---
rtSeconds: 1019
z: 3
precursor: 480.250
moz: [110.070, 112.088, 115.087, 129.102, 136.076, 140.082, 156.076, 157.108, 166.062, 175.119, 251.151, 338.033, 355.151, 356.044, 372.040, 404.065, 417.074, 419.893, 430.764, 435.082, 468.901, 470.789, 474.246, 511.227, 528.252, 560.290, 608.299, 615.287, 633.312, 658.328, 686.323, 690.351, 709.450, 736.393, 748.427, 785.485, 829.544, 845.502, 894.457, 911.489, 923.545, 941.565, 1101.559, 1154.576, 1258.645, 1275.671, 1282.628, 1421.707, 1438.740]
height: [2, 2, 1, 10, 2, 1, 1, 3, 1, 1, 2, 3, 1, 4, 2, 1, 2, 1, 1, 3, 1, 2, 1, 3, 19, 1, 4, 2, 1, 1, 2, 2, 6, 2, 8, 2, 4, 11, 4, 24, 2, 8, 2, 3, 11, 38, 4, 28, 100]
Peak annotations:
mz,ion
911.49,y7+
1154.58,y10+
1282.63,y11+
528.25,b5+
615.29,b6+
686.32,b7+
1101.56,b10+
608.30,y4-NH3+
736.39,y5-NH3+
894.46,y7-NH3+
633.31,y11-NH3++
511.23,b5-NH3+
658.33,a7+
474.25,precursor-H2O+++
1438.74,precursor+
112.09,immonium R-NH3
136.08,immonium Y
Match: RQAGDSAKMRRY (almost certain)
Modified residues: none
Explained intensity: 52%
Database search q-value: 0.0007
From protein: Coiled-coil and C2 domain-containing protein 1A (CC2D1A, Q6P1N0)
Position in protein: 155-166

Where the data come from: Sample organism: Homo sapiens. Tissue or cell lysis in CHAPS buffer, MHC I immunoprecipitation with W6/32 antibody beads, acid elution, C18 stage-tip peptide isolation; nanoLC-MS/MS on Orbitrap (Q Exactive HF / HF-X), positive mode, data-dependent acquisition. Experimental condition: extract: MHC class I immunoprecipitated peptides. The peptides went into the measurement without being digested by a protease.